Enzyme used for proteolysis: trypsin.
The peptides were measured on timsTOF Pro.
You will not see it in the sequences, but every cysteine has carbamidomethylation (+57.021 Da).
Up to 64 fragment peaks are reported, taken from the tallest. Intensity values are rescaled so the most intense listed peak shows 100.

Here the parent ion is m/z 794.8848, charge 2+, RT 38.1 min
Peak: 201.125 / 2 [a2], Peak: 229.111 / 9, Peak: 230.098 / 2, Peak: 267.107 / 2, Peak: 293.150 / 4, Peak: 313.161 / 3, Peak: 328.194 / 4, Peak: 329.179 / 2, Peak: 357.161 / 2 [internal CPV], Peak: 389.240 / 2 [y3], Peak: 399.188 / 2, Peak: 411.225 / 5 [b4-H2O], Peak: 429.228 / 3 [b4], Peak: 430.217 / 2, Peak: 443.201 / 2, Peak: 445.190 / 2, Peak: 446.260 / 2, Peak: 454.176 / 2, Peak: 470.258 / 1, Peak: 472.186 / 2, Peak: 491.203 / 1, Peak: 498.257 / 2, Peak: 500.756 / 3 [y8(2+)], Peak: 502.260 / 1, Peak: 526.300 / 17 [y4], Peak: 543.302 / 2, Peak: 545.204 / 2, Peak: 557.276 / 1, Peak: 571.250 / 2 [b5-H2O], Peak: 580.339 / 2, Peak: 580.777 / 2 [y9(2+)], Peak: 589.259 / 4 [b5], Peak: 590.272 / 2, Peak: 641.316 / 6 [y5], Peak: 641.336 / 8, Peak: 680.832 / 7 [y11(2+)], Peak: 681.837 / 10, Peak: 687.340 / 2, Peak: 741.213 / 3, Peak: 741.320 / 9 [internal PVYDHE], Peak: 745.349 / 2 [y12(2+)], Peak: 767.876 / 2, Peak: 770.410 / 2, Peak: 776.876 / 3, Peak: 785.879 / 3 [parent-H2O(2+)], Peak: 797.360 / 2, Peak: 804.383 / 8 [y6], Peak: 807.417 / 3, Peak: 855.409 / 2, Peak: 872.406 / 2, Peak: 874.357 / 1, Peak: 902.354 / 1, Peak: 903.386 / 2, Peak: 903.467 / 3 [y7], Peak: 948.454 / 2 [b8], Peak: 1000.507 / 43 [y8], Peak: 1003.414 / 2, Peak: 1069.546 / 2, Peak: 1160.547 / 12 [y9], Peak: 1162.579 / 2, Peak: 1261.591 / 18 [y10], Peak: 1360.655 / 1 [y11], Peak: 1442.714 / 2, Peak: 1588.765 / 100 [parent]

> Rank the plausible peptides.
{"VEVTCPVYDHEIK": "99%"}

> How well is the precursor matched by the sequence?
Calculated m/z 794.8874 implies an error of -3.3 ppm.

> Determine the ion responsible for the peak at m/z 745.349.
The peak at m/z 745.349 belongs to y12(2+), i.e. the last 12 residues (EVTCPVYDHEIK), charge 2+.